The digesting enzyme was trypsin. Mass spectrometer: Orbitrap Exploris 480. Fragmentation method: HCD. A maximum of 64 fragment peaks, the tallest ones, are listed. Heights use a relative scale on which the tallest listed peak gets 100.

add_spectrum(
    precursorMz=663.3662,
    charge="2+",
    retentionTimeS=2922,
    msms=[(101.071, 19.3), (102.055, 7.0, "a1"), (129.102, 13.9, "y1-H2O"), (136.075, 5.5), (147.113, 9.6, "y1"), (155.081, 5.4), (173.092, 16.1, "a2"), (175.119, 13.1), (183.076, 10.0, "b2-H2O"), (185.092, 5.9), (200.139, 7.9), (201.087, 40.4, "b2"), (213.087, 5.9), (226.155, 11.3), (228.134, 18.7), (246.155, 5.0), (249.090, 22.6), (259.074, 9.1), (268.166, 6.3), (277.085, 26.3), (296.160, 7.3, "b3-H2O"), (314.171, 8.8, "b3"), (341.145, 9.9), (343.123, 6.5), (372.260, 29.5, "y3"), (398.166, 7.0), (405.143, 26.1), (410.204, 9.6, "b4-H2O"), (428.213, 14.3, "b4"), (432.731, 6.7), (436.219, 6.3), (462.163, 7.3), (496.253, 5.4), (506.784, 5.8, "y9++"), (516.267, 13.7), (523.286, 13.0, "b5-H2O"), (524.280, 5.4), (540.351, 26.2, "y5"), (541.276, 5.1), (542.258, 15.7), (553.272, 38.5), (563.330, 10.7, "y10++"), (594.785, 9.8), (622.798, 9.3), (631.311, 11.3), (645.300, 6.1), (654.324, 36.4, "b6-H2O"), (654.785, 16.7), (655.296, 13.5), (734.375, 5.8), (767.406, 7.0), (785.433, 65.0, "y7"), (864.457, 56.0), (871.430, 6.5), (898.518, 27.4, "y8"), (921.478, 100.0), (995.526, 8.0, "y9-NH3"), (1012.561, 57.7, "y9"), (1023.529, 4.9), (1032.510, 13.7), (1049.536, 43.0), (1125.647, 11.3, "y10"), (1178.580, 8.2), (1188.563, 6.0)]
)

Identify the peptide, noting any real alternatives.
EAINIMNPAPKK (near certain)
Probable co-eluting peptide: M(+15.99)EQGPLTGSYAR [z=2] - 175.119 (y1), 246.155 (y2), 277.085 (b2), 405.143 (b3), 462.163 (b4), 496.253 (y4), 553.272 (y5), 767.406 (y7), 864.457 (y8), 921.478 (y9), 1049.536 (y10), 1178.580 (y11)